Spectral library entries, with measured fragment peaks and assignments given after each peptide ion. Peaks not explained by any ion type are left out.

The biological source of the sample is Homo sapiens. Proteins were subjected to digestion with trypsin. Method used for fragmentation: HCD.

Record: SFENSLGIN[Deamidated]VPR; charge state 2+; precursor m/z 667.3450
102.056 7 (imm. E);
120.081 29 (imm. F);
175.120 24 (y1);
207.114 100 (a2);
226.083 7 (internal-EN-H2O);
235.109 38 (b2);
244.093 7 (internal-EN);
249.125 9 (internal-FE-CO);
255.146 19 (y2-NH3);
272.173 35 (y2);
277.120 9 (internal-FE);
313.116 7 (internal-ENS-H2O);
331.128 6 (internal-ENS);
364.151 6 (b3);
371.242 51 (y3);
486.270 22 (y4);
599.354 17 (y5);
656.376 83 (y6);
769.461 31 (y7);
856.494 30 (y8);
953.508 7 (y9-NH3);
970.536 38 (y9);
1081.569 7 (y10-H2O);
1082.555 9 (y10-NH3);
1099.579 22 (y10)
Estimated confidence: very high

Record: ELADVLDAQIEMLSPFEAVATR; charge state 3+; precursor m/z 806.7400
120.081 9 (imm. F);
175.119 7 (y1);
201.123 33 (internal-LS);
215.140 19 (a2);
217.134 7 (internal-PF-CO);
229.119 14 (internal-LD);
243.134 12 (b2);
245.129 6 (internal-PF);
286.140 7 (internal-ADV);
296.161 7 (b3-H2O);
347.203 12 (y3);
374.171 6 (internal-PFE);
411.186 22 (b4-H2O);
429.199 7 (b4);
445.739 11 (y8++);
510.258 12 (b5-H2O);
517.309 16 (y5);
528.266 15 (b5);
646.350 11 (y6);
793.418 11 (y7);
890.474 100 (y8);
937.457 12 (b9-H2O);
977.505 46 (y9);
1090.585 17 (y10)
Estimated confidence: high